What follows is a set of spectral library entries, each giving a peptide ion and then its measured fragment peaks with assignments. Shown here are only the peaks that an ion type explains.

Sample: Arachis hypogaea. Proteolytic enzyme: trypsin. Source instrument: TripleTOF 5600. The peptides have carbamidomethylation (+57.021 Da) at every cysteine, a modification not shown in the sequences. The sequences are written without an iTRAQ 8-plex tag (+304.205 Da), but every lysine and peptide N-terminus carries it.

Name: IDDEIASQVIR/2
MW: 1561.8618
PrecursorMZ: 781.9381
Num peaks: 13
158.093 3 y1-NH3
175.120 9 y1
305.211 8 tag ion
418.298 8 b1
533.325 6 b2
673.398 4 y6
786.495 3 y7
915.536 6 y8
961.515 4 b6
1030.553 5 y9
1145.590 8 y10
1258.634 7 b9-NH3
1562.865 100 precursor
How sure: very high

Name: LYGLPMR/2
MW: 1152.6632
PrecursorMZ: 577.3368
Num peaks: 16
136.075 3 immonium Y
158.091 3 y1-NH3
175.118 11 y1
289.133 5 y2-NH3
305.210 5 tag ion
334.177 3 int(YGL)
386.188 24 y3-NH3
390.297 4 a1
403.210 9 y3
418.294 17 b1
573.320 8 y5
581.362 4 b2
638.381 9 b3
736.386 26 y6
751.468 10 b4
1153.667 100 precursor
How sure: very high

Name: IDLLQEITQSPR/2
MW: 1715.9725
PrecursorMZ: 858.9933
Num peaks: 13
175.117 46 y1
272.175 28 y2
305.212 47 tag ion
418.299 92 b1
533.316 100 b2
588.312 33 y5
646.408 29 b3
887.560 27 b5
1016.581 26 b6
1071.570 32 y9
1167.642 27 y10-NH3
1184.676 68 y10
1299.691 90 y11
How sure: very high